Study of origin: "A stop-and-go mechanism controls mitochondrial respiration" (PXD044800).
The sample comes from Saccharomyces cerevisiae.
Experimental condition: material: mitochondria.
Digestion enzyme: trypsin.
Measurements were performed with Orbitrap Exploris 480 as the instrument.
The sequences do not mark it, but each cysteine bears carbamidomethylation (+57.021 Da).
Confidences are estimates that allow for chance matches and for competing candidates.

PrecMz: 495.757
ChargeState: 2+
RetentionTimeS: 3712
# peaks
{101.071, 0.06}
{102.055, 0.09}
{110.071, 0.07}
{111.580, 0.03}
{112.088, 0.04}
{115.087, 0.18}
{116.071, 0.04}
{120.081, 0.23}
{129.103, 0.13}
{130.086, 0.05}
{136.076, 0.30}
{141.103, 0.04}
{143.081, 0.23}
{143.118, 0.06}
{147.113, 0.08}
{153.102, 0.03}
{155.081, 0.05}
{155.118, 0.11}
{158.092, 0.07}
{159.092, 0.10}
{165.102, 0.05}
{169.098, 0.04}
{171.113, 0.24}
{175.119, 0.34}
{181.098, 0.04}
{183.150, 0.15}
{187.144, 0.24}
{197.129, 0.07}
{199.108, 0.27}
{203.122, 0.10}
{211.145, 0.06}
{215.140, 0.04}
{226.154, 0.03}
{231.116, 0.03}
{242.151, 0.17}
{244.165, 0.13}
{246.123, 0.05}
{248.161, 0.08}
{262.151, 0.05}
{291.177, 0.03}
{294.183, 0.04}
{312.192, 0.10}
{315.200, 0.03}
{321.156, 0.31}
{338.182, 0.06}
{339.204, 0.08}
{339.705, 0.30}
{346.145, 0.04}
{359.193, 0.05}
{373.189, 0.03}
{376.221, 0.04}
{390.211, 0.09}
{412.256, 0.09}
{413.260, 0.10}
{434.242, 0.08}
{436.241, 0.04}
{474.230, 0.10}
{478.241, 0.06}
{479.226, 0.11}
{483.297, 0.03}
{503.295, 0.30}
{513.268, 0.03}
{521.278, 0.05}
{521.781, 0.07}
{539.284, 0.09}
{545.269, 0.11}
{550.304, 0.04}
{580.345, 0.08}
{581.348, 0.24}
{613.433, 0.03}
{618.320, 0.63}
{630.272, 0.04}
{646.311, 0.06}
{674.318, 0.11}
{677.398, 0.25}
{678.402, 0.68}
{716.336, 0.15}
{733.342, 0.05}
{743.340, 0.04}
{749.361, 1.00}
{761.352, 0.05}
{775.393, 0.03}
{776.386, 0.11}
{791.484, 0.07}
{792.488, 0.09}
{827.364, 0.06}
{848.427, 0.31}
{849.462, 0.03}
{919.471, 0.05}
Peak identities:
175.119,y1
262.151,y2
390.211,y3
503.295,y4
618.320,y5
749.361,y6
848.427,y7
919.471,y8
143.081,b2
242.151,b3
373.189,b4
158.092,y1-NH3
115.087,a2
346.145,internal VMD
101.071,imm Q
112.088,imm R-NH3
Putative peptide: AAVMDLQSR
Probability: 99%
Calculated monoisotopic mass: 989.4964 Da
Explained intensity: 33%
Bonds covered: 8 of 8
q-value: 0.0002
Protein: Cytochrome c oxidase subunit 5A, mitochondrial (COX5A, P00424)
Residues: 29-37
Taxon: Saccharomyces cerevisiae
Measured neutral mass: 989.499 Da